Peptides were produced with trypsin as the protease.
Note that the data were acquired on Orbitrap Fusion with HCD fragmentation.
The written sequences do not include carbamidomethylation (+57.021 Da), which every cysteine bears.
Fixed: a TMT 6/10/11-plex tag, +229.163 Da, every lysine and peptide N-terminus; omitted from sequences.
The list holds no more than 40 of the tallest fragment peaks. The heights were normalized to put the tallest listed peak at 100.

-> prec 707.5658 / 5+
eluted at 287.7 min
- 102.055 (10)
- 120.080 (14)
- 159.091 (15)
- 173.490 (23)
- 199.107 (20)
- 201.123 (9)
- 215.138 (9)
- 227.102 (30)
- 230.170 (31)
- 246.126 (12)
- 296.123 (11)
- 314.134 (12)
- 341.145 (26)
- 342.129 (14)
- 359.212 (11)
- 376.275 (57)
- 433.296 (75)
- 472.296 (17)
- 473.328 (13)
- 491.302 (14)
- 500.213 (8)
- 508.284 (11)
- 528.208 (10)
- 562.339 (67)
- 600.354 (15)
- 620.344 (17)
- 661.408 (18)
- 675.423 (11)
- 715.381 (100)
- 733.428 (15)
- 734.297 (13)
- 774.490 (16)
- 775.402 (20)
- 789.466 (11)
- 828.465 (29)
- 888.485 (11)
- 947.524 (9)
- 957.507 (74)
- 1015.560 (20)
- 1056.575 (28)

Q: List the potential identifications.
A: ELQDIEVPESFSGELECIITPENIEGK
Match probability: 99%

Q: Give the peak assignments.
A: 715.38 is b4, 433.30 is y2, 957.51 is b6, 562.34 is y3, 376.28 is y1, 230.17 is tag ion, 227.10 is internal PE, 828.47 is b5, 1056.58 is b7, 341.15 is internal PEN, 1015.56 is y7, 199.11 is internal TP, 472.30 is b2, 600.35 is b3, 120.08 is imm(F), 314.13 is internal PES, 789.47 is y5, 508.28 is y7++, 296.12 is internal PES-H2O, 675.42 is y4, 359.21 is b1, 102.06 is imm(E), 215.14 is internal IT